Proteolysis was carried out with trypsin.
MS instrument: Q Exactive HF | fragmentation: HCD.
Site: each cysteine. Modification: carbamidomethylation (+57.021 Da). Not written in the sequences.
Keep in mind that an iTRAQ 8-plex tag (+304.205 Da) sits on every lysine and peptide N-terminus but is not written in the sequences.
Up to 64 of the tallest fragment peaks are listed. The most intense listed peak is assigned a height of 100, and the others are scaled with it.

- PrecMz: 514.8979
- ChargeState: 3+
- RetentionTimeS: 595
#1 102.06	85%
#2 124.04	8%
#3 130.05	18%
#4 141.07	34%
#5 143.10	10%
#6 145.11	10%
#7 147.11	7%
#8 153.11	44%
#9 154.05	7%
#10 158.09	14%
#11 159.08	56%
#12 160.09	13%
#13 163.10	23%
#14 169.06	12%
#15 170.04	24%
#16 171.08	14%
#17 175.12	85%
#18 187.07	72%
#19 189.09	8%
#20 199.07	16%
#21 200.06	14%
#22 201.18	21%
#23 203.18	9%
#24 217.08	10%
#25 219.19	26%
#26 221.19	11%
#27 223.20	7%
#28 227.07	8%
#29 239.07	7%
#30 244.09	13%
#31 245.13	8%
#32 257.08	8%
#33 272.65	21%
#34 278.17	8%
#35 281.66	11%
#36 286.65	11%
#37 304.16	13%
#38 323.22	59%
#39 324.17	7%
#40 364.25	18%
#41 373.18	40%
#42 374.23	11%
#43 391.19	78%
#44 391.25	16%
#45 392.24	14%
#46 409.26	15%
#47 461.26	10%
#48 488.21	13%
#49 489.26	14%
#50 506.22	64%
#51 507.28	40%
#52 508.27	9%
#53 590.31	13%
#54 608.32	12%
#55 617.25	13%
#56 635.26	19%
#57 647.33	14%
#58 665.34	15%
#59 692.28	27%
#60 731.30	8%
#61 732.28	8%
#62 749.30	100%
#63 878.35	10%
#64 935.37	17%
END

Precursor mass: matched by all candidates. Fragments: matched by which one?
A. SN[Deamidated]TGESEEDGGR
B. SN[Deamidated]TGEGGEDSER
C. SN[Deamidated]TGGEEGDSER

B (SN[Deamidated]TGEGGEDSER).

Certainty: confident, 99%
Peak annotations: 175.12: y1+, 304.16: y2+, 391.19: y3+, 506.22: y4+, 635.26: y5+, 692.28: y6+, 749.30: y7+, 878.35: y8+, 935.37: y9+, 392.24: b1+, 507.28: b2+, 608.32: b3+, 665.34: b4+, 158.09: y1-NH3+, 373.18: y3-H2O+, 488.21: y4-H2O+, 617.25: y5-H2O+, 731.30: y7-H2O+, 732.28: y7-NH3+, 489.26: b2-H2O+, 590.31: b3-H2O+, 647.33: b4-H2O+, 364.25: a1+, 141.07: internal TG-H2O, 159.08: internal TG, 169.06: internal GE-H2O, 187.07: internal GE, 189.09: internal N[Deamidated]T-CO, 199.07: internal N[Deamidated]T-H2O, 217.08: internal N[Deamidated]T, 244.09: internal GEG, 102.06: Imm-E